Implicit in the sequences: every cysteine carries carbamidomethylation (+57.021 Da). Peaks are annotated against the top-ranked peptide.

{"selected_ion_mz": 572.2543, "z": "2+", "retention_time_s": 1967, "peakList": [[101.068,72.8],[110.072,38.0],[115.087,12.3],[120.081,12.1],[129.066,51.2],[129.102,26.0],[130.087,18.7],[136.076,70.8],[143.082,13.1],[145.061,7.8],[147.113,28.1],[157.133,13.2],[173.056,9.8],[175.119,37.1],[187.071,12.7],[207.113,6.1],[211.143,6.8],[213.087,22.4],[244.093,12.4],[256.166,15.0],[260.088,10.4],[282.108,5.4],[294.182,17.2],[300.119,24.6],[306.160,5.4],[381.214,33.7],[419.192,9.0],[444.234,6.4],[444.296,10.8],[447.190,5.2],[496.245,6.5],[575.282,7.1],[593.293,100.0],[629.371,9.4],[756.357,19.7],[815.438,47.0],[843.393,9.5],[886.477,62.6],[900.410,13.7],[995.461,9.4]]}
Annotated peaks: y1 +K = 147.113, y2 +F = 294.182, y3 +S = 381.214, y4 +D = 496.245, y5 +P = 593.293, y6 +Y = 756.357, y7 +S = 843.393, y8 +G = 900.410, b2 +GA = 129.066, b3 +D = 244.093, y1-H2O = 129.102, y1-NH3 = 130.087, y5-H2O = 575.282, int GS = 145.061, int DG = 173.056, int AD = 187.071, int PD = 213.087, int DGS = 260.088, int PDS-H2O = 282.108, int PDS = 300.119, int PDSF = 447.190, imm. F = 120.081, imm. Y = 136.076
Likeliest peptide: GADGSYPDSFK
Match probability: 99%
Formula: C50H70N12O19; Calculated mass: 1142.4880 Da; Bond coverage: 9 of 10; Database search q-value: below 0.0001; Protein match: Lipoprotein (HMPREF9195_00447, A0AA87NRS3); Order not shown by the fragments: G1-A2

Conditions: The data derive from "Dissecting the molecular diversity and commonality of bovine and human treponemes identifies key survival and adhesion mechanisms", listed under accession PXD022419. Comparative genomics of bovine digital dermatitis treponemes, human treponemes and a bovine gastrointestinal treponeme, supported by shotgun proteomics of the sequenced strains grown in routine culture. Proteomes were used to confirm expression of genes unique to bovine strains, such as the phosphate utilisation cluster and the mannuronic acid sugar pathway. Recorded for this sample: material: cell pellet. Digestion enzyme: trypsin. Acquisition was done on Q Exactive.